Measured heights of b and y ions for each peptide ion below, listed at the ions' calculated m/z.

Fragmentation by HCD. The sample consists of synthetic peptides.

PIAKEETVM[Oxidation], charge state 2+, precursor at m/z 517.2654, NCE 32
* pk 166.053 1000 [y1]
* pk 868.477 180 [b8]
* pk 823.387 110 [y7]
* pk 769.409 70 [b7]
* pk 211.144 60 [b2]
* pk 265.122 60 [y2]
* pk 936.471 60 [y8]
* pk 668.361 40 [b6]
* pk 282.181 30 [b3]
* pk 385.208 30 [b7^2]
* pk 410.276 30 [b4]
* pk 539.319 20 [b5]

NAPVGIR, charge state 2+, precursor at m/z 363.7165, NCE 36
* pk 444.293 1000 [y4]
* pk 345.224 854 [y3]
* pk 541.346 764 [y5]
* pk 175.119 596 [y1]
* pk 271.176 270 [y5^2]
* pk 186.087 90 [b2]
* pk 288.203 45 [y2]

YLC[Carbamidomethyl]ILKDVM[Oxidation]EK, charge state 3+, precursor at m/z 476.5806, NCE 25
* pk 576.294 1000 [y9^2]
* pk 632.836 600 [y10^2]
* pk 576.793 520 [b9^2]
* pk 277.155 100 [b2]
* pk 496.278 80 [y8^2]
* pk 637.286 70 [y5]
* pk 765.381 50 [y6]
* pk 878.465 50 [y7]
* pk 383.194 30 [y6^2]
* pk 437.185 30 [b3]
* pk 439.736 30 [y7^2]
* pk 522.259 30 [y4]
* pk 147.113 20 [y1]
* pk 550.269 20 [b4]
* pk 423.191 10 [y3]
* pk 991.549 10 [y8]

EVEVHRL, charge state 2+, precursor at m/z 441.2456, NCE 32
* pk 653.373 1000 [y5]
* pk 425.262 750 [y3]
* pk 524.330 540 [y4]
* pk 288.203 260 [y2]
* pk 229.118 150 [b2]
* pk 262.669 110 [y4^2]
* pk 375.698 100 [b6^2]
* pk 752.441 60 [y6]
* pk 327.190 50 [y5^2]
* pk 376.724 50 [y6^2]
* pk 358.161 40 [b3]
* pk 132.102 20 [y1]
* pk 750.389 20 [b6]

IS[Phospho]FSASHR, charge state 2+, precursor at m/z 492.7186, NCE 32
* pk 557.279 1000 [y5]
* pk 470.247 420 [y4]
* pk 399.210 380 [y3]
* pk 704.347 340 [y6]
* pk 175.119 260 [y1]
* pk 279.143 200 [y5^2]
* pk 312.178 100 [y2]
* pk 281.090 80 [b2]
* pk 352.677 80 [y6^2]
* pk 871.346 60 [y7]
* pk 235.627 40 [y4^2]
* pk 436.177 20 [y7^2]

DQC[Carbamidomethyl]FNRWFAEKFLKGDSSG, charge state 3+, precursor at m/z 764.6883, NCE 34
* pk 244.093 1000 [b2]
* pk 550.247 620 [y6]
* pk 163.071 400 [y2]
* pk 810.399 380 [y8]
* pk 663.331 340 [y7]
* pk 404.123 270 [b3]
* pk 821.336 220 [b6]
* pk 1024.986 190 [y17^2]
* pk 938.494 170 [y9]
* pk 944.971 150 [y16^2]
* pk 1007.415 140 [b7]
* pk 411.172 120 [b6^2]
* pk 250.103 110 [y3]
* pk 469.751 100 [y9^2]
* pk 815.367 100 [b12^2]
* pk 814.415 90 [y14^2]
* pk 422.152 80 [y5]
* pk 871.436 80 [y15^2]
* pk 1067.537 80 [y10]
* pk 1138.574 80 [y11]
* pk 1154.484 80 [b8]
* pk 1225.521 80 [b9]
* pk 504.211 70 [b7^2]
* pk 1354.563 70 [b10]
* pk 569.791 60 [y11^2]
* pk 935.956 50 [b14^2]
* pk 577.745 40 [b8^2]
* pk 613.264 40 [b9^2]
* pk 643.325 40 [y12^2]
* pk 964.467 40 [b15^2]
* pk 534.272 30 [y10^2]
* pk 1021.981 30 [b16^2]
* pk 1065.497 20 [b17^2]
* pk 1285.642 20 [y12]

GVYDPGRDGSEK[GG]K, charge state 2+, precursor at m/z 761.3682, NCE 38
* pk 544.278 1000 [y9^2]
* pk 1087.549 680 [y9]
* pk 389.251 220 [y2]
* pk 147.113 140 [y1]
* pk 157.097 130 [b2]
* pk 1133.486 130 [b11]
* pk 1202.576 80 [y10]
* pk 732.857 70 [y12^2]
* pk 683.323 60 [y11^2]
* pk 990.496 60 [y8]
* pk 1365.639 60 [y11]
* pk 320.160 40 [b3]
* pk 662.347 40 [y5]
* pk 860.390 40 [b8]
* pk 777.374 30 [y6]

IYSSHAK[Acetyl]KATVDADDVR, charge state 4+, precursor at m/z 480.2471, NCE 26
* pk 602.299 1000 [y16^3]
* pk 547.945 570 [y15^3]
* pk 274.187 510 [y2]
* pk 690.305 250 [y6]
* pk 575.278 120 [y5]
* pk 489.923 110 [y13^3]
* pk 665.852 90 [y12^2]
* pk 504.241 80 [y4]
* pk 789.374 80 [y7]
* pk 518.934 70 [y14^3]
* pk 277.155 50 [b2]
* pk 890.421 50 [y8]
* pk 389.214 40 [y3]
* pk 548.934 40 [b15^3]
* pk 734.381 40 [y13^2]
* pk 175.119 20 [y1]
* pk 630.333 20 [y11^2]
* pk 777.897 20 [y14^2]
* pk 821.413 20 [y15^2]
* pk 961.458 20 [y9]

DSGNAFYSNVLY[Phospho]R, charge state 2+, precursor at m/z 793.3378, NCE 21
* pk 994.439 1000 [y7]
* pk 1141.508 830 [y8]
* pk 831.376 780 [y6]
* pk 592.236 450 [b6]
* pk 445.168 440 [b5]
* pk 692.308 330 [y11^2]
* pk 755.299 310 [b7]
* pk 531.233 300 [y3]
* pk 418.149 280 [y2]
* pk 1212.545 200 [y9]
* pk 175.119 100 [y1]
* pk 374.131 90 [b4]
* pk 744.344 90 [y5]
* pk 1055.443 80 [b10]
* pk 630.301 50 [y4]

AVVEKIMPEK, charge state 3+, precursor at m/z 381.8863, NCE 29
* pk 373.208 1000 [y3]
* pk 147.113 470 [y1]
* pk 745.428 380 [y6]
* pk 504.249 360 [y4]
* pk 171.113 280 [b2]
* pk 617.333 280 [y5]
* pk 487.273 270 [y8^2]
* pk 874.470 250 [y7]
* pk 437.739 80 [y7^2]
* pk 276.155 70 [y2]
* pk 399.224 20 [b4]
* pk 187.108 10 [y3^2]